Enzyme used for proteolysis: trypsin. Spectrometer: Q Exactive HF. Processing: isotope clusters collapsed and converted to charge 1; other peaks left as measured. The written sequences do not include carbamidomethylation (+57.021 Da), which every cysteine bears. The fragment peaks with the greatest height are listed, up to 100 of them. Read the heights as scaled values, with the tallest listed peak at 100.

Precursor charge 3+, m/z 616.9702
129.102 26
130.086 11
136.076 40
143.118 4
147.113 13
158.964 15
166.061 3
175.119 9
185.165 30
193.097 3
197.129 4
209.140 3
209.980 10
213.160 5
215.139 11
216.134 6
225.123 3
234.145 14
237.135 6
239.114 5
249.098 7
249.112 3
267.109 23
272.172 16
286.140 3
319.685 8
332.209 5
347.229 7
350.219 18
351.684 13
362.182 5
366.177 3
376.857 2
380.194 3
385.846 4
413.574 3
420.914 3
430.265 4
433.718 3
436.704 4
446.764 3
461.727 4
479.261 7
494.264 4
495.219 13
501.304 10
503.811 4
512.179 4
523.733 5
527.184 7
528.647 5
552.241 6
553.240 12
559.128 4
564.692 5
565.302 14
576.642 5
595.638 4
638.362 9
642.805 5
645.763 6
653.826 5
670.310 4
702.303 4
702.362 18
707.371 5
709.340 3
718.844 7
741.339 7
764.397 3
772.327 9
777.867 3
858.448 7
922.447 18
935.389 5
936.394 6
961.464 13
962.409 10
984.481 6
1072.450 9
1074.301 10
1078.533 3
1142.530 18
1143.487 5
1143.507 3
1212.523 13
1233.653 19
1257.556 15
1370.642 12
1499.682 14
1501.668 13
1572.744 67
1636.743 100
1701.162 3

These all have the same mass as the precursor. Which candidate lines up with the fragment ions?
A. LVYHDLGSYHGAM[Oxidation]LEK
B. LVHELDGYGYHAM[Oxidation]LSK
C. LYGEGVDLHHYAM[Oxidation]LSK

Result: B, LVHELDGYGYHAM[Oxidation]LSK. Matched b and y fragment ions: 3 for A, 21 for B and 8 for C.

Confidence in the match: 99%
Interpreted peaks:
147.113  y1 +K
234.145  y2 +S
347.229  y3 +L
494.264  y4 +M[Oxidation]
565.302  y5 +A
702.362  y6 +H
351.684  y6(2+)
922.447  y8 +GY
461.727  y8(2+)
1142.530  y10 +GY
1257.556  y11 +D
1370.642  y12 +L
1499.682  y13 +E
1636.743  y14 +H
213.160  b2 +LV
350.219  b3 +H
479.261  b4 +E
707.371  b6 +LD
764.397  b7 +G
984.481  b9 +YG
642.805  b11(2+) +YH
129.102  y1-H2O
130.086  y1-NH3
216.134  y2-H2O
430.265  y4-CH4SO
501.304  y5-CH4SO
638.362  y6-CH4SO
319.685  y6-CH4SO(2+)
858.448  y8-CH4SO
1078.533  y10-CH4SO
741.339  y13-H2O(2+)
1572.744  y14-CH4SO
332.209  b3-H2O
185.165  a2
595.638  parent-CH4SO(3+)
209.140  VH-CO internal
237.135  VH internal
239.114  HE-CO internal
249.098  HE-H2O internal
267.109  HE internal
286.140  LDG internal
362.182  HEL-H2O internal
366.177  VHE internal
380.194  HEL internal
495.219  HELD internal
136.076  imm. Y